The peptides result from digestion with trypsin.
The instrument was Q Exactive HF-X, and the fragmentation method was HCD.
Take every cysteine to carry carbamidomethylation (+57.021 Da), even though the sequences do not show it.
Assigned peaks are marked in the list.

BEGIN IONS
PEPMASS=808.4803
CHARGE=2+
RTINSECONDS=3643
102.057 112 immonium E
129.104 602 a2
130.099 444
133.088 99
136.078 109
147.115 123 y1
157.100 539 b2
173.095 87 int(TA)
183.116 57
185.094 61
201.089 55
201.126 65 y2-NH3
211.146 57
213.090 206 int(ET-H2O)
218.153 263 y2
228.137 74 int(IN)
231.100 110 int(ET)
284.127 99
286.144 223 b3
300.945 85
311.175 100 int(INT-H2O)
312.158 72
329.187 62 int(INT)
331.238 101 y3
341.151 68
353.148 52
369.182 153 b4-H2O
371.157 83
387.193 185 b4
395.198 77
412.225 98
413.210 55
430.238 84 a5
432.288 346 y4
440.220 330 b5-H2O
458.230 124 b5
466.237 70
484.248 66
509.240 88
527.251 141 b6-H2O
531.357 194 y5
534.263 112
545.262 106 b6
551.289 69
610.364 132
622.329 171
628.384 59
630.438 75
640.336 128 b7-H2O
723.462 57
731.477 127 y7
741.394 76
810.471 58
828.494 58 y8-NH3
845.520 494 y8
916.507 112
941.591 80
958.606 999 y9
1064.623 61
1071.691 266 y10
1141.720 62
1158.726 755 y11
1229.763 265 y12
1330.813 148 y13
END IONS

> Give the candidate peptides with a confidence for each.
GVETASIINTVVTIAK, secure, 99%

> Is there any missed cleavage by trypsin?
No.

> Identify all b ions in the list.
b2, b3, b4, b5 and b6.